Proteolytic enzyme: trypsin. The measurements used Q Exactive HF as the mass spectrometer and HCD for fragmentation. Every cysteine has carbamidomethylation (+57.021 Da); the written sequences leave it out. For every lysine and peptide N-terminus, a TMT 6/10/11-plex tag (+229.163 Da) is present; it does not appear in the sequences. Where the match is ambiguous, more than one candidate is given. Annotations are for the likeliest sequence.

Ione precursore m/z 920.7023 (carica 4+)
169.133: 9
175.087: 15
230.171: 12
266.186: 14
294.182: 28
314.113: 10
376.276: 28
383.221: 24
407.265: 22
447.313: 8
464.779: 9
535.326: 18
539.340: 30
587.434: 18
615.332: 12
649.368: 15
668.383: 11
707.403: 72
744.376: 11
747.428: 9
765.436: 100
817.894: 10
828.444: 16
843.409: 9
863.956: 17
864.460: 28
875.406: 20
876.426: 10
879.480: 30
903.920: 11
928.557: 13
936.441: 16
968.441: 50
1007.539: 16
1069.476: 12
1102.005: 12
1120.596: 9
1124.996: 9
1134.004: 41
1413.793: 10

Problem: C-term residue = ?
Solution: Lysine, written K.

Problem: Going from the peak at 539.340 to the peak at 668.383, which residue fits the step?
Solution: The interval measures 129.043 and matches glutamate (E), residue mass 129.043.

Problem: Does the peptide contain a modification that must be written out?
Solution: Reportable modification: yes; oxidation on M9 and oxidation on W13.

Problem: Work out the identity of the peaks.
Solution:
376.28  y1 +K
539.34  y2 +Y
668.38  y3 +E
765.44  y4 +P
383.22  y4^2
879.48  y5 +N
1007.54  y6 +Q
1413.79  y10
707.40  y10^2
587.43  b1 +K
407.27  b3^2 +PE
928.56  b4 +D
464.78  b4^2
615.33  b6^2 +WD
744.38  b8^2 +EE
817.89  b9^2 +M(+15.99)
875.41  b10^2 +D
903.92  b11^2 +G
968.44  b12^2 +E
1069.48  b13^2 +W(+15.99)
1134.00  b14^2 +E
747.43  y4-H2O
863.96  y12-H2O^2
1125.00  b14-H2O^2
294.18  internal-PPV
535.33  internal-PPVIQ
649.37  internal-PPVIQN
230.17  whole tag
864.46  y12-H2O^2 13C

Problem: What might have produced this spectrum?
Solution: KPEDWDEEM(+15.99)DGEW(+15.99)EPPVIQNPEYK
Est. probability: 90%
Could also be: none